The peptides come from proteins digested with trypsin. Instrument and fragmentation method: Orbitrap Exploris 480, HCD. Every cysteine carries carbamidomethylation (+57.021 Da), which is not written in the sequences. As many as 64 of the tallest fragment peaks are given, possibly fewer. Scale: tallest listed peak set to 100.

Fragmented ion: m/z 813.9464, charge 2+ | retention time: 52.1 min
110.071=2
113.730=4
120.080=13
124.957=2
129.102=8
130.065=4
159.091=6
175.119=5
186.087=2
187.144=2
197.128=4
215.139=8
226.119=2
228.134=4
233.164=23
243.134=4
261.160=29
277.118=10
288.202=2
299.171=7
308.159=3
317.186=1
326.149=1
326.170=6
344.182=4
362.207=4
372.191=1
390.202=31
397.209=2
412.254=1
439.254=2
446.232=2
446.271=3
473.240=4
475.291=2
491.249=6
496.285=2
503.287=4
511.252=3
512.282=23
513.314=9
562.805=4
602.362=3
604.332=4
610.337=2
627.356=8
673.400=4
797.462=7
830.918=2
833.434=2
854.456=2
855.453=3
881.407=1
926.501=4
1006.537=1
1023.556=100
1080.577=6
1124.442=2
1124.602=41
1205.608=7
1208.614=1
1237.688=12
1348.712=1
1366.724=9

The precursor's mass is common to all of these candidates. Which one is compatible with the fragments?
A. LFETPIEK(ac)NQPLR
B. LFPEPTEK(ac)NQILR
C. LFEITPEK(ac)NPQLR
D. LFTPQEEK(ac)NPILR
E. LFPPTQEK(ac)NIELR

The answer is C, LFEITPEK(ac)NPQLR. Matched b and y ions per candidate: 11 for A, 4 for B, 16 for C, 5 for D and 4 for E.

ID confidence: fairly confident, 90%
Peak annotations: F immonium = 120.080; y1 = 175.119; internal IT-28 = 187.144; internal IT-18 = 197.128; internal IT = 215.139; internal PQ = 226.119; a2 = 233.164; internal EI = 243.134; b2 = 261.160; internal FE = 277.118; y2 = 288.202; internal EIT-18 = 326.170; internal EIT = 344.182; a3 = 362.207; b3-18 = 372.191; b3 = 390.202; internal PEK(ac) = 397.209; a4 = 475.291; internal FEIT = 491.249; y4-17 = 496.285; b4 = 503.287; internal PEK(ac)N = 511.252; y8(2+) = 512.282; y4 = 513.314; y9(2+) = 562.805; b5 = 604.332; y5 = 627.356; y6 = 797.462; y7 = 926.501; y8-17 = 1006.537; y8 = 1023.556; y9 = 1124.602; y10 = 1237.688; y11-18 = 1348.712; y11 = 1366.724